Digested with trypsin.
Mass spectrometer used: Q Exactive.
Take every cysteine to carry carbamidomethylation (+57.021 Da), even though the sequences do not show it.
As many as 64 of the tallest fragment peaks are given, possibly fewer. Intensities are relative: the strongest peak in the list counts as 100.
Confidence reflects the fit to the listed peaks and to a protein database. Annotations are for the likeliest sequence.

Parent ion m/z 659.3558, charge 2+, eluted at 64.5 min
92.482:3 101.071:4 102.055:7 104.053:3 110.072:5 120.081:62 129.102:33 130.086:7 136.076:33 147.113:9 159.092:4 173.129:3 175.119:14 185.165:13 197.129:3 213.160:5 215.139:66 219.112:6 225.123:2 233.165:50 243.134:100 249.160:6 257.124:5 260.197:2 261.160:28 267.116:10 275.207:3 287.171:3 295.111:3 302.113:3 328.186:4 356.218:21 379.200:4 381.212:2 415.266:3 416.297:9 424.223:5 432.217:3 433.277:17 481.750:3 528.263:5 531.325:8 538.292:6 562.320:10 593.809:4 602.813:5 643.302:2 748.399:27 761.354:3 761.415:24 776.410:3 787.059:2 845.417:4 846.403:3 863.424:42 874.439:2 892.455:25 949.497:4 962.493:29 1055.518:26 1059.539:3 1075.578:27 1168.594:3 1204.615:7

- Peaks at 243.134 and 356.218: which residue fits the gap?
  A residue mass of 113.084, that of leucine or isoleucine (L/I), matches the observed gap of 113.084.

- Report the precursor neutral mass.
  Result 1316.697 Da; calc: (m/z − 1.00728) × 2.

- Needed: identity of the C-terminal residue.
  Lysine, i.e. K.

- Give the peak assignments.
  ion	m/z
imm(E)	102.06
y1-H2O	129.10
y1-NH3	130.09
y1	147.11
imm(W)	159.09
internal LV-CO	185.17
internal LV	213.16
a2	215.14
b2-H2O	225.12
b2	243.13
y2	275.21
internal GTK	287.17
internal DW	302.11
internal LVD	328.19
b3	356.22
y4-H2O	415.27
y7²⁺	432.22
y4	433.28
y8²⁺	481.75
y9²⁺	538.29
y5	562.32
y10-H2O²⁺	593.81
y10²⁺	602.81
y6	748.40
y7-H2O	845.42
y7-NH3	846.40
y7	863.42
y8	962.49
y9	1075.58
y10	1204.62

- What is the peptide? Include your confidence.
  IELVDWEGTKK
P(correct): 99%

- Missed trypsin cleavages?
  Cleavage did not occur after K10; the total is 1.